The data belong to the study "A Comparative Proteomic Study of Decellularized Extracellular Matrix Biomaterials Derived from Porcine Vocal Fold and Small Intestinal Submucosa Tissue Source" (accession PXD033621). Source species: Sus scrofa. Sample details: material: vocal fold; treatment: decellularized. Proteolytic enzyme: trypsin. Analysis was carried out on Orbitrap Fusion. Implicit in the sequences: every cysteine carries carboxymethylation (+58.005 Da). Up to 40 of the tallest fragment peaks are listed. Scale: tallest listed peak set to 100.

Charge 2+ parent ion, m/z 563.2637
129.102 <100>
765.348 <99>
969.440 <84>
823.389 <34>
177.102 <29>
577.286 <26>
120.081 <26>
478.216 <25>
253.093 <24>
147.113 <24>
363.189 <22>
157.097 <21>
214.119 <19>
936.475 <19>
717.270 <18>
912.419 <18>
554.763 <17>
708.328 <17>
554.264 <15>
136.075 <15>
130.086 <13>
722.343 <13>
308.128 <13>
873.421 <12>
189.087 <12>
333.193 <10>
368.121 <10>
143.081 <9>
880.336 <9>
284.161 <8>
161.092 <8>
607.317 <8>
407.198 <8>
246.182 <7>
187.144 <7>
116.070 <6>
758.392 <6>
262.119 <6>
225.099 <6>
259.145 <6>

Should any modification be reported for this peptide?
Modifications to report: none.

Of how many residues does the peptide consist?
A total of 11 residues.

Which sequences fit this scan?
GVGFGMVDSEK
Certainty: secure, 99%
Also possible: none close

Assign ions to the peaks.
y1 (147.11), y3 (363.19), y4 (478.22), y5 (577.29), y6 (708.33), y7 (765.35), y8 (912.42), y9 (969.44), b2 (157.10), b3 (214.12), y1-NH3 (130.09), a2 (129.10), precursor-H2O²⁺ (554.26), internal GFG (262.12), imm. F (120.08), precursor-H2O²⁺ M+1 (554.76)

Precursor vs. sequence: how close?
That is an error of -3.9 ppm, since the calculated m/z is 563.2659.

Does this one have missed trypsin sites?
No.

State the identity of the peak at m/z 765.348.
The signal at m/z 765.348 is annotated y7: the last 7 residues (GMVDSEK), charge 1+.